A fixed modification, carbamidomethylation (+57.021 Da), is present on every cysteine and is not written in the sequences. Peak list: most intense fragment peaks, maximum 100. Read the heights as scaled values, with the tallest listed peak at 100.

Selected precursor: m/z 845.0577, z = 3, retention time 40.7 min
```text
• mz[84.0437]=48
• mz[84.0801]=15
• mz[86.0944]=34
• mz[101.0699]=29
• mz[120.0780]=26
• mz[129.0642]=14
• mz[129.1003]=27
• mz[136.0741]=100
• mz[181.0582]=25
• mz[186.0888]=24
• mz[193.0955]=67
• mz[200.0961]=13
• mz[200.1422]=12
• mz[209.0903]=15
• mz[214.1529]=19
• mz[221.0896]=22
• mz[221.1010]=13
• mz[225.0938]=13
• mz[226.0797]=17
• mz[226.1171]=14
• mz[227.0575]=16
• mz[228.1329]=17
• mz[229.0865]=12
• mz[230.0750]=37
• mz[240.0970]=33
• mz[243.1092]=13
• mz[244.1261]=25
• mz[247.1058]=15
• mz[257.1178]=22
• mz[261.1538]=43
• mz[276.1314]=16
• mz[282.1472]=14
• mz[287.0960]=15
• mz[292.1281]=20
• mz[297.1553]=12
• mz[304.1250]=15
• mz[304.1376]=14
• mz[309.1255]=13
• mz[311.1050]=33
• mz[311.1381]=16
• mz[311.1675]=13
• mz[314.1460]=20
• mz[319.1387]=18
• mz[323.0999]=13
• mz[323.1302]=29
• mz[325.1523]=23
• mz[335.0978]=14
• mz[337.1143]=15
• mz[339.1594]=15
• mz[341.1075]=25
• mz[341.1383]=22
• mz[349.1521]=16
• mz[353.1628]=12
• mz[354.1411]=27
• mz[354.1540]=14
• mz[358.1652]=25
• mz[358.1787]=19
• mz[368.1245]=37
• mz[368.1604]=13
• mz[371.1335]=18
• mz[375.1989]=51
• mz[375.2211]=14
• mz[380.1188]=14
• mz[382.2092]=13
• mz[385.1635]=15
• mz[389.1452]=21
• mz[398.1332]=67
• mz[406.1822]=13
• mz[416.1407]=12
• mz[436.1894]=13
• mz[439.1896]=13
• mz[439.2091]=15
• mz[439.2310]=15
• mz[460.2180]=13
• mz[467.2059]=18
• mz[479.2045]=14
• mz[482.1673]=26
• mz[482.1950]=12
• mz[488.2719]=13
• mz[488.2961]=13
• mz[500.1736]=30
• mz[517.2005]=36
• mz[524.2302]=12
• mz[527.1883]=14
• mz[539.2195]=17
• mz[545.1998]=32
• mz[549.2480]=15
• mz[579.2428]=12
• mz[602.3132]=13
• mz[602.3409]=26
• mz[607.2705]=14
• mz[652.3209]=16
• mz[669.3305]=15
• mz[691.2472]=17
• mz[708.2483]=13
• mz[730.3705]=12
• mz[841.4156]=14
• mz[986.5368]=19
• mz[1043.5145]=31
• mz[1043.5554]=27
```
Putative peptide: EDNGFYM[+15.9949]GVGYQIGGAQQNINNK
Posterior probability: 0.90
Mods: oxidation on M7
Error: +6.8 ppm
Intensity explained: 42%
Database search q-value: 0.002
Taxon: Helicobacter pylori
Precursor neutral mass: 2532.151 Da
Peptide ends: one end was not made by the enzyme
Residues whose order the peaks leave open: E1-G4, F5-I13, G15-Q17, N22-K23
Matched peaks: 84.0437 (imm. E-H2O) | 84.0801 (imm. K-NH3) | 86.0944 (imm. L/I) | 101.0699 (imm. Q) | 120.0780 (imm. F) | 129.1003 (y1-H2O) | 136.0741 (imm. Y) | 186.0888 (internal-GGA) | 227.0575 (b2-H2O) | 228.1329 (internal-IGG) | 244.1261 (y2-NH3) | 257.1178 (internal-GAQ) | 261.1538 (y2) | 287.0960 (internal-DNG) | 304.1250 (internal-M[+15.9949]GV) | 314.1460 (internal-GGAQ) | 319.1387 (internal-NGF) | 341.1075 (b3-H2O) | 349.1521 (internal-GYQ) | 358.1787 (y3-NH3) | 368.1245 (internal-YM[+15.9949]G) | 368.1604 (internal-GFY) | 375.1989 (y3) | 398.1332 (b4-H2O) | 416.1407 (b4) | 482.1950 (internal-NGFY) | 488.2719 (y4) | 545.1998 (b5-H2O) | 602.3132 (y5) | 708.2483 (b6-H2O) | 730.3705 (y6) | 841.4156 (y7-NH3) | 986.5368 (y9) | 1043.5145 (y10)

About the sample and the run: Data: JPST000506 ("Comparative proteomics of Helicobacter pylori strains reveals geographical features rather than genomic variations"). Experimental condition: organism: Helicobacter pylori. Proteins were cut into peptides with trypsin.